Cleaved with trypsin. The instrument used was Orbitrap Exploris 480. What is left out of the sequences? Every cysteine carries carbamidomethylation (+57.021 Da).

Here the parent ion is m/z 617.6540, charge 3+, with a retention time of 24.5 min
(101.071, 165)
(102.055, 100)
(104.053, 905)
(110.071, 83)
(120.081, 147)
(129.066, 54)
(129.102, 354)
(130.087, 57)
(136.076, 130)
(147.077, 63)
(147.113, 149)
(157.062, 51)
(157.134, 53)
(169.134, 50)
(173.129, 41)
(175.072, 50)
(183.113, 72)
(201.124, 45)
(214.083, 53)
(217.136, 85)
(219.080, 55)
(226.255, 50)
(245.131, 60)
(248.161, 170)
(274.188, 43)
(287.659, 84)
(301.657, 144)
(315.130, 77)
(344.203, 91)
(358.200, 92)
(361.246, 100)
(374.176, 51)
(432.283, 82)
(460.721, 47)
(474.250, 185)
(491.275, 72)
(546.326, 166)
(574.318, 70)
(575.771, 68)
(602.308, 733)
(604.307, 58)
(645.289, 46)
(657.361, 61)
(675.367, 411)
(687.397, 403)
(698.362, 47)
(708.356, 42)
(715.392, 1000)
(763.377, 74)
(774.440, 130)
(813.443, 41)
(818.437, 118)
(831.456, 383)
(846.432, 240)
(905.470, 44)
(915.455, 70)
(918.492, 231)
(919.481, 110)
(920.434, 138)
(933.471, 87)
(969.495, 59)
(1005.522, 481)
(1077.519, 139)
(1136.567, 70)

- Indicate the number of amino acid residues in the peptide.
  Length: 17 residues.

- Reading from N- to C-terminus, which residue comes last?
  Residue: lysine (K).

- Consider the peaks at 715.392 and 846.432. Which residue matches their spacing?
  Delta = 131.040; match: methionine (M) (residue mass 131.040).

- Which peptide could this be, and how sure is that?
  {"SRVMQLMSSGVENALTK": "99%"}

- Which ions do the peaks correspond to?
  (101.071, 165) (imm Q)
(102.055, 100) (imm E)
(104.053, 905) (imm M)
(110.071, 83) (unknown)
(120.081, 147) (unknown)
(129.066, 54) (unknown)
(129.102, 354) (y_1-18)
(130.087, 57) (y_1-17)
(136.076, 130) (unknown)
(147.077, 63) (internal SS-28)
(147.113, 149) (y_1)
(157.062, 51) (internal SS-18)
(157.134, 53) (unknown)
(169.134, 50) (unknown)
(173.129, 41) (unknown)
(175.072, 50) (internal SS)
(183.113, 72) (unknown)
(201.124, 45) (unknown)
(214.083, 53) (unknown)
(217.136, 85) (internal LM-28)
(219.080, 55) (internal MS)
(226.255, 50) (unknown)
(245.131, 60) (internal LM)
(248.161, 170) (y_2)
(274.188, 43) (unknown)
(287.659, 84) (unknown)
(301.657, 144) (b_5^2)
(315.130, 77) (internal ENA)
(344.203, 91) (unknown)
(358.200, 92) (b_6^2)
(361.246, 100) (y_3)
(374.176, 51) (unknown)
(432.283, 82) (y_4)
(460.721, 47) (unknown)
(474.250, 185) (b_4)
(491.275, 72) (unknown)
(546.326, 166) (y_5)
(574.318, 70) (a_5)
(575.771, 68) (unknown)
(602.308, 733) (b_5)
(604.307, 58) (unknown)
(645.289, 46) (unknown)
(657.361, 61) (y_6-18)
(675.367, 411) (y_6)
(687.397, 403) (a_6)
(698.362, 47) (b_6-17)
(708.356, 42) (unknown)
(715.392, 1000) (b_6)
(763.377, 74) (unknown)
(774.440, 130) (y_7)
(813.443, 41) (y_8-18)
(818.437, 118) (a_7)
(831.456, 383) (y_8)
(846.432, 240) (b_7)
(905.470, 44) (a_8)
(915.455, 70) (b_8-18)
(918.492, 231) (y_9)
(919.481, 110) (unknown)
(920.434, 138) (unknown)
(933.471, 87) (b_8)
(969.495, 59) (unknown)
(1005.522, 481) (y_10)
(1077.519, 139) (b_10)
(1136.567, 70) (y_11)

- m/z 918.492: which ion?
  m/z 918.492 is y_9: the last 9 residues (SGVENALTK), charge 1+.

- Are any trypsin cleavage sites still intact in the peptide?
  Count: 1. Location: after R2.

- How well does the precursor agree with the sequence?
  A theoretical m/z of 617.6536 puts the error at +0.6 ppm.